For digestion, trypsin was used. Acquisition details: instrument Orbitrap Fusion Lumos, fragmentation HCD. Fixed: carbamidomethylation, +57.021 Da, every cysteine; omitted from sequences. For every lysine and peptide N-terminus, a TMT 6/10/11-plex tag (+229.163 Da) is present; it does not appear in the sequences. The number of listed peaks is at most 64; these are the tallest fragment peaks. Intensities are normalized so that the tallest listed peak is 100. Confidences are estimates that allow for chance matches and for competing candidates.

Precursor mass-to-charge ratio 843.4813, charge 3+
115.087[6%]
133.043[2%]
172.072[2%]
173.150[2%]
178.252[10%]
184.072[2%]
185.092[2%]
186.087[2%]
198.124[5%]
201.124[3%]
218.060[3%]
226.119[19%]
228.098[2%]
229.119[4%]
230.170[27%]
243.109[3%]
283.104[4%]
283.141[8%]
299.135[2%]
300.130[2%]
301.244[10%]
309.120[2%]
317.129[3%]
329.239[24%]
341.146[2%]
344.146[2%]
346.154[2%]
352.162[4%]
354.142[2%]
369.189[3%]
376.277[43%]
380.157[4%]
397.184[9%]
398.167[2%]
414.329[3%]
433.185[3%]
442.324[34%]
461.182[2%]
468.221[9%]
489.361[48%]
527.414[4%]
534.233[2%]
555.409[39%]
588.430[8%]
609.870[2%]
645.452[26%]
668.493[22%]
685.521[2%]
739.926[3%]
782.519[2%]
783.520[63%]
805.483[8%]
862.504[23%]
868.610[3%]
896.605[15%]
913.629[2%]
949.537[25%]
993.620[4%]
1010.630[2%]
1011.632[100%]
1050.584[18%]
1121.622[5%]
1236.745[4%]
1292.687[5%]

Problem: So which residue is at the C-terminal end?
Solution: K (lysine).

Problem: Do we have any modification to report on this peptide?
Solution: No modification to report.

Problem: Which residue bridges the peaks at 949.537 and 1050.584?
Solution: The spacing comes out at 101.047. That corresponds to threonine (T), residue mass 101.048.

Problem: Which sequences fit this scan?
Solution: VLLLDLDPQGNATSGCGVIK 99%

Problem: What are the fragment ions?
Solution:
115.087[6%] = ?
133.043[2%] = C(cam) immonium
172.072[2%] = internal GN
173.150[2%] = ?
178.252[10%] = ?
184.072[2%] = ?
185.092[2%] = ?
186.087[2%] = internal QG
198.124[5%] = internal PQ-CO
201.124[3%] = internal LD-CO
218.060[3%] = internal GC
226.119[19%] = internal PQ
228.098[2%] = ?
229.119[4%] = internal LD
230.170[27%] = tag ion
243.109[3%] = internal GNA
283.104[4%] = ?
283.141[8%] = internal PQG
299.135[2%] = ?
300.130[2%] = internal QGN
301.244[10%] = a1
309.120[2%] = ?
317.129[3%] = internal CGV
329.239[24%] = b1
341.146[2%] = internal DPQ
344.146[2%] = internal DLD
346.154[2%] = ?
352.162[4%] = ?
354.142[2%] = ?
369.189[3%] = ?
376.277[43%] = y1
380.157[4%] = ?
397.184[9%] = internal PQGN
398.167[2%] = internal DPQG
414.329[3%] = a2
433.185[3%] = ?
442.324[34%] = b2
461.182[2%] = ?
468.221[9%] = internal PQGNA
489.361[48%] = y2
527.414[4%] = a3
534.233[2%] = ?
555.409[39%] = b3
588.430[8%] = y3
609.870[2%] = ?
645.452[26%] = y4
668.493[22%] = b4
685.521[2%] = ?
739.926[3%] = ?
782.519[2%] = ?
783.520[63%] = b5
805.483[8%] = y5
862.504[23%] = y6
868.610[3%] = a6
896.605[15%] = b6
913.629[2%] = ?
949.537[25%] = y7
993.620[4%] = b7-H2O
1010.630[2%] = ?
1011.632[100%] = b7
1050.584[18%] = y8
1121.622[5%] = y9
1236.745[4%] = b9
1292.687[5%] = y11

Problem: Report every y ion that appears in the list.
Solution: y1, y2, y3, y4, y5, y6, y7, y8, y9 and y11.